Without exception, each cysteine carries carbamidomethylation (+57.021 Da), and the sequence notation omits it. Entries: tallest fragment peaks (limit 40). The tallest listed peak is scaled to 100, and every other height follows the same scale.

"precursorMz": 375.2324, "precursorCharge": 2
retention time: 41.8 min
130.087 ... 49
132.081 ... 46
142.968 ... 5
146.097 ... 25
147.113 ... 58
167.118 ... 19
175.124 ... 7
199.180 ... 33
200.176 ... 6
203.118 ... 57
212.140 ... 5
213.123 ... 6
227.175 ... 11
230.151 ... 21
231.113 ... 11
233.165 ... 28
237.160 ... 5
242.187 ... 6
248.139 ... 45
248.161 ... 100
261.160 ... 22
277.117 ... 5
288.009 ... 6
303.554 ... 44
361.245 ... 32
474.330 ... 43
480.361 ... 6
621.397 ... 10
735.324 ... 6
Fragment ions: {"147.113": "y1 +K", "248.161": "y2 +T", "361.245": "y3 +L", "621.397": "y5 +IF", "130.087": "y1-17", "230.151": "y2-18"}
Leading candidate: AGIFLTK 95%
Modifications: none | Elemental formula: C36H60N8O9 | Monoisotopic mass: 748.4483 Da | Error: +2.6 ppm | Explained intensity: 38% | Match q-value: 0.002 | Protein: Ig mu chain C region (IGHM, A0A3Q2H908) | Organism: Equus caballus | Peptide ends: one end was not made by the enzyme | Order not shown by the fragments: A1-G2, I3-F4

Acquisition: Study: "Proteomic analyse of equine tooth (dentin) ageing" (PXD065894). Biological source: Equus caballus. Experimental condition: material: dentin. Peptides were produced with trypsin as the protease. Instrument of acquisition: Q Exactive HF.